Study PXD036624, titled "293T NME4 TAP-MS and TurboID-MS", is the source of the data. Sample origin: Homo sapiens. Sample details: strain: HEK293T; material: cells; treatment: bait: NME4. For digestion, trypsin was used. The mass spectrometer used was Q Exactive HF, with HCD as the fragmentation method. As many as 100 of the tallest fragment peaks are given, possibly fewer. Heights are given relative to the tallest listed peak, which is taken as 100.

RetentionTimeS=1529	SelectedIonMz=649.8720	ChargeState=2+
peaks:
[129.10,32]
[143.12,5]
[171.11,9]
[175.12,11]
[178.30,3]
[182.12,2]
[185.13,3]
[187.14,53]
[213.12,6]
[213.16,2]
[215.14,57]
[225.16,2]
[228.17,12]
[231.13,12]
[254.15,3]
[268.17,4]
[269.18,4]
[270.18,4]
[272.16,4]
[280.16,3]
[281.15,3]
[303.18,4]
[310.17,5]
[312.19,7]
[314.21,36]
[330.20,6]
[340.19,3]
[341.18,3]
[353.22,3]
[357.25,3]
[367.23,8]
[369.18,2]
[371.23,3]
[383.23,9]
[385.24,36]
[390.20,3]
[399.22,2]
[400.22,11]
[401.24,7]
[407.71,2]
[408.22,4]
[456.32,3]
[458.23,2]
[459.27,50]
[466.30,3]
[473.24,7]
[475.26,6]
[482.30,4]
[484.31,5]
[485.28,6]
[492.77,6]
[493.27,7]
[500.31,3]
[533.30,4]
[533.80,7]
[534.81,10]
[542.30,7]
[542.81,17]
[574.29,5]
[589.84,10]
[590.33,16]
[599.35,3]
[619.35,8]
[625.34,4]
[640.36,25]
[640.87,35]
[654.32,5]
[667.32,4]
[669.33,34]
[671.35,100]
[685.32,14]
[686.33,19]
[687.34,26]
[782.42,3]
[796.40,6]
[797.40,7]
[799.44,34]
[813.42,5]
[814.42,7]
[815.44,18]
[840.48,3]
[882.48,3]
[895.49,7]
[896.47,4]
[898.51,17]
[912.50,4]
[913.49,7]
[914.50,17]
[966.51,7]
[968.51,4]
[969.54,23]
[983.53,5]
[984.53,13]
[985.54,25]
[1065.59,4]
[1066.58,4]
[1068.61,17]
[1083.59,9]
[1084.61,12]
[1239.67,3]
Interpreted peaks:
* 143.12 = int VA-CO
* 171.11 = int VA
* 175.12 = y1
* 187.14 = a2
* 213.16 = int LV
* 215.14 = b2
* 228.17 = int VK
* 270.18 = int VAV
* 303.18 = y2
* 314.21 = b3
* 357.25 = a4
* 367.23 = b4-H2O
* 385.24 = b4
* 408.22 = y7²⁺
* 456.32 = a5
* 459.27 = y4
* 466.30 = b5-H2O
* 484.31 = b5
* 493.27 = y9²⁺
* 533.80 = y10-H2O²⁺
* 542.81 = y10²⁺
* 574.29 = y5
* 599.35 = y11²⁺
* 640.87 = p-H2O²⁺
* 669.33 = y6-H2O
* 687.34 = y6
* 815.44 = y7
* 840.48 = b8
* 914.50 = y8
* 968.51 = y9-NH3
* 985.54 = y9
* 1084.61 = y10
Putative peptide: TLVAVKP[Oxidation]DGVQR, probability 0.35
Observed mass: 1297.729 Da